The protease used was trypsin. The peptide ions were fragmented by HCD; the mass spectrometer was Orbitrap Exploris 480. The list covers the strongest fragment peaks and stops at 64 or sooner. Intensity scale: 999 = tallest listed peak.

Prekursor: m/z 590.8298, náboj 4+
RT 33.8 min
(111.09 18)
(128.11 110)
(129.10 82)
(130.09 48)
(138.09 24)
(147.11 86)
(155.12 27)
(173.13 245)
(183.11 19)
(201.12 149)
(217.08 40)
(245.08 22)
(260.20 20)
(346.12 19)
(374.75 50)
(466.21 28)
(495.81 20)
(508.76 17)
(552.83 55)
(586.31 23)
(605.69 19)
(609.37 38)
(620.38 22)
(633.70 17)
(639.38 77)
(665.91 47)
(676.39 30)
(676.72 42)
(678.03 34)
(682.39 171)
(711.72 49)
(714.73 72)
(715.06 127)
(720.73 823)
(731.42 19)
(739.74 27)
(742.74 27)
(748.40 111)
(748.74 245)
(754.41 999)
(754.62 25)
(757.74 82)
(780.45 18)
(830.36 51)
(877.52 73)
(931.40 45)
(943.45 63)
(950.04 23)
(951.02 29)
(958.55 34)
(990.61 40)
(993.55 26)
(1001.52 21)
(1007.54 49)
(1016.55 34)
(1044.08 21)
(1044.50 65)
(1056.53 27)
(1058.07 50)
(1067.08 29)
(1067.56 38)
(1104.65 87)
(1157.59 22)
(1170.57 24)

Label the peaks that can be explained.
147.11 y_1+
260.20 y_2+
620.38 y_5+
374.75 y_6++
877.52 y_7+
990.61 y_8+
495.81 y_8++
1104.65 y_9+
552.83 y_9++
609.37 y_10++
665.91 y_11++
780.45 y_13++
605.69 y_15+++
958.55 y_16++
639.38 y_16+++
682.39 y_17+++
720.73 y_18+++
754.41 y_19+++
201.12 b_2+
129.10 y_1-H2O+
130.09 y_1-NH3+
950.04 y_16-NH3++
183.11 b_2-H2O+
173.13 a_2+
217.08 int TD
245.08 int DE
346.12 int TDE

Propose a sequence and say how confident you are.
1) VTDETVRNDLINLEKRGFLK - 0.99

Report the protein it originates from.
Transcriptional regulator, DeoR family (Amuc_0468, B2UNT6), residues 32 to 51.

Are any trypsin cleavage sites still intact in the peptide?
3 (after R7, K15 and R16).

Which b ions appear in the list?
b2.